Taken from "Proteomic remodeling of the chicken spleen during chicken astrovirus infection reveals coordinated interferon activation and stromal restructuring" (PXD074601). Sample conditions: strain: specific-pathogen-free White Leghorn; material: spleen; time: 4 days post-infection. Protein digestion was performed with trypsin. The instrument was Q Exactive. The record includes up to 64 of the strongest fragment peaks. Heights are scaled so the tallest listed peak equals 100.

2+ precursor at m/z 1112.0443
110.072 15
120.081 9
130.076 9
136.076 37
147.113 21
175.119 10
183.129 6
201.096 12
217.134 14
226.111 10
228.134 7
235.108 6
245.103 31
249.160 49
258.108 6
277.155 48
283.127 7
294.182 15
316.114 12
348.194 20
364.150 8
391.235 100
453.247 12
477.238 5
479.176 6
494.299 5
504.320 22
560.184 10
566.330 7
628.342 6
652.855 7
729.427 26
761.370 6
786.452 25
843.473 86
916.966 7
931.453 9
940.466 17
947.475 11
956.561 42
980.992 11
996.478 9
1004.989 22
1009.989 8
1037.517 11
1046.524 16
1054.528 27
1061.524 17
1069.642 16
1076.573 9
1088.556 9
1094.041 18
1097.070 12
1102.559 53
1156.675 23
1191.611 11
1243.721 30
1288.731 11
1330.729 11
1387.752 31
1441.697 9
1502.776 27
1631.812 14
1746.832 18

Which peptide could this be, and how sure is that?
LYAEDEDGSSSLLGGPQLPFK
How sure: very high

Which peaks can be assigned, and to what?
F immonium 120.08, Y immonium 136.08, y1 147.11, internal-LGG 228.13, internal-YA 235.11, a2 249.16, b2 277.16, y2 294.18, internal-AED 316.11, b3 348.19, internal-YAE 364.15, y3 391.24, b4 477.24, internal-YAED 479.18, y4 504.32, y6 729.43, y7 786.45, y8 843.47, y9 956.56, y10 1069.64, y11 1156.68, y12 1243.72, y13 1330.73, y14 1387.75, y15 1502.78, y16 1631.81, y17 1746.83

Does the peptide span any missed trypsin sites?
No missed cleavages.

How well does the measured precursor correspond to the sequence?
Calculated m/z 1112.0444 implies an error of -0.1 ppm.

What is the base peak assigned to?
m/z 391.235 corresponds to y3, i.e. the last 3 residues (PFK), charge 1+.